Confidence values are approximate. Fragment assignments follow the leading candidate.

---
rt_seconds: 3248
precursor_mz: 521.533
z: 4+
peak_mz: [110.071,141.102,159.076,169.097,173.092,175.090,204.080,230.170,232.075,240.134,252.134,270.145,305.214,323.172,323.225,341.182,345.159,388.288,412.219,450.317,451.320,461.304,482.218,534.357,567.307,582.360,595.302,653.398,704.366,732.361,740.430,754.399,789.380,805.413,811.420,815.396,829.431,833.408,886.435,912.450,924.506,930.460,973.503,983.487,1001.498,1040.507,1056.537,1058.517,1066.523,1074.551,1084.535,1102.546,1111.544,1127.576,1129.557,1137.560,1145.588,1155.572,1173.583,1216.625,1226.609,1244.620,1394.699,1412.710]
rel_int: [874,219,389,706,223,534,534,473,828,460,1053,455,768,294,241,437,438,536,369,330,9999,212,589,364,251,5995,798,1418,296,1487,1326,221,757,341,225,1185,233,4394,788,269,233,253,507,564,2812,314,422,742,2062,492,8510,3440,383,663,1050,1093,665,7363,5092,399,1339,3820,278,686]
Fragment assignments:
y1	451.320
y2	582.360
y3	653.398
y4	740.430
b2	232.075
b3	345.159
b4	482.218
b5	595.302
b6	732.361
b7	833.408
b8	930.460
b9	1001.498
b10	1102.546
b11	1173.583
b12	1244.620
b7-H2O	815.396
b8-H2O	912.450
b9-H2O	983.487
b10-H2O	1084.535
b11-H2O	1155.572
b12-H2O	1226.609
b14-H2O	1412.710
a2	204.080
a5	567.307
a6	704.366
a7	805.413
a9	973.503
a10	1074.551
a11	1145.588
a12	1216.625
internal PA-CO	141.102
internal SA	159.076
internal PA	169.097
internal AT	173.092
internal TPA-H2O	252.134
internal TPA	270.145
internal PATA	341.182
internal PATAA	412.219
immonium H	110.071
intact tag	305.214
Proposed sequence: C(cam)AIHLHTPATAAVSAMK(tmtpro) (99%)
Mods: carbamidomethylation on C1 and a TMTpro tag on K17
Bond coverage: 15 of 16
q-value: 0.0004
Protein's organism: Rattus norvegicus
Precursor neutral mass: 2082.103 Da
Order taken from the database: C1-A2

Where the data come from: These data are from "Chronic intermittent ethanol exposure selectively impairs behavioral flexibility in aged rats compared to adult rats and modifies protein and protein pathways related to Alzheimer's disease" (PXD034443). Taxonomy: Rattus norvegicus. Conditions of this sample: material: hippocampus; time: young adult (8 weeks old at start); tmt mix: ethanol gavage and water gavage rats; fraction: 4. Digest: trypsin. Instrument: Q Exactive HF.